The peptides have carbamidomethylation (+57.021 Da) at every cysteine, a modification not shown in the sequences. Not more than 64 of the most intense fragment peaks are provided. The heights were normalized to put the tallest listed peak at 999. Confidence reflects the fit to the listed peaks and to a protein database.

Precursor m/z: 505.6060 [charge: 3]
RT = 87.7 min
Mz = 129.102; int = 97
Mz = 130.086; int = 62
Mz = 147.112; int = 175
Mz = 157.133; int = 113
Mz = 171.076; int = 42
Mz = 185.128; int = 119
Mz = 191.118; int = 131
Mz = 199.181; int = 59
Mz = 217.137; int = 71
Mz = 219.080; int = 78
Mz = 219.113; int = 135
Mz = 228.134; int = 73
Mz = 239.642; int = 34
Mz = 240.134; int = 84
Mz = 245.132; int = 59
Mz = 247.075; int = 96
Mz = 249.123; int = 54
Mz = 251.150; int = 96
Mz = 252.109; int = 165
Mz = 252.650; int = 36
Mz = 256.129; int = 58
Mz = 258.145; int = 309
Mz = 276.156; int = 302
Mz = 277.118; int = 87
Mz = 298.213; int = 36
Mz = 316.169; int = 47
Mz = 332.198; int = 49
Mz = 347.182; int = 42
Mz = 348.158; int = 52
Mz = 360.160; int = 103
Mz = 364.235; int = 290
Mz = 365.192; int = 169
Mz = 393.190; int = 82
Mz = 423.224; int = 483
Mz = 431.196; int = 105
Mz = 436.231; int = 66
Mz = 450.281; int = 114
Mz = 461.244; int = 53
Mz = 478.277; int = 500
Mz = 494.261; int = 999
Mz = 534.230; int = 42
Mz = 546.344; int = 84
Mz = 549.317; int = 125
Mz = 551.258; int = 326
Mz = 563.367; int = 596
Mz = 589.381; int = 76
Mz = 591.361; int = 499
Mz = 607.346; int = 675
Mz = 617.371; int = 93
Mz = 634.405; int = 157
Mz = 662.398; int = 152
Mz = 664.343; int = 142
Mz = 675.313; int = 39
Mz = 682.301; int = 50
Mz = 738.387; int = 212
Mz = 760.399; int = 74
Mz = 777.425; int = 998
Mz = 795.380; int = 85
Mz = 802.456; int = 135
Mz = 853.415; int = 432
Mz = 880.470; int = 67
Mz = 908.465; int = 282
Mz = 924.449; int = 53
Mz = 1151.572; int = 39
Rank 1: IIHNLADMLAFEK
ID confidence: high
Next best: n/a
Modifications: none
Elemental formula: C69H111N17O19S
Theoretical neutral mass: 1513.7963 Da
Error: -0.1 ppm
Explained intensity: 85%
Bond coverage: 10 of 12
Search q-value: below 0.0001
From protein: Uncharacterized protein (g.29678, A0A1B6ENC0)
Residues: 289-301
Residues whose order the peaks leave open: I1-H3
What each peak is: 129.102 is y1-H2O+; 130.086 is y1-NH3+; 147.112 is y1+; 157.133 is LA-CO internal; 185.128 is LA internal; 191.118 is AF-CO internal; 199.181 is a2+; 217.137 is ML-CO internal; 219.080 is DM-CO internal; 219.113 is AF internal; 228.134 is NL internal; 239.642 is b4++; 245.132 is ML internal; 247.075 is DM internal; 249.123 is FE-CO internal; 251.150 is IH internal; 252.109 is HN internal; 258.145 is y2-H2O+; 276.156 is y2+; 277.118 is FE internal; 316.169 is MLA internal; 332.198 is LAF internal; 348.158 is AFE internal; 360.160 is DML internal; 364.235 is b3+; 365.192 is IHN internal; 423.224 is y3+; 431.196 is LADM internal; 436.231 is HNLA internal; 450.281 is a4+; 478.277 is b4+; 494.261 is y4+; 563.367 is a5+; 591.361 is b5+; 607.346 is y5+; 634.405 is a6+; 662.398 is b6+; 738.387 is y6+; 760.399 is b7-NH3+; 777.425 is b7+; 853.415 is y7+; 880.470 is a8+; 908.465 is b8+; 924.449 is y8+; 1151.572 is y10+

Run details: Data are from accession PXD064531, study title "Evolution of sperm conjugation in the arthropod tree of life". Experimental condition: organism: Cuerna striata; material: spermatostyles (pooled from several males); extract: SDS-PAGE gel slice, in-gel tryptic digest; fraction: gel slice 3. Proteins were subjected to digestion with trypsin. Mass spectrometer: Orbitrap Fusion Lumos.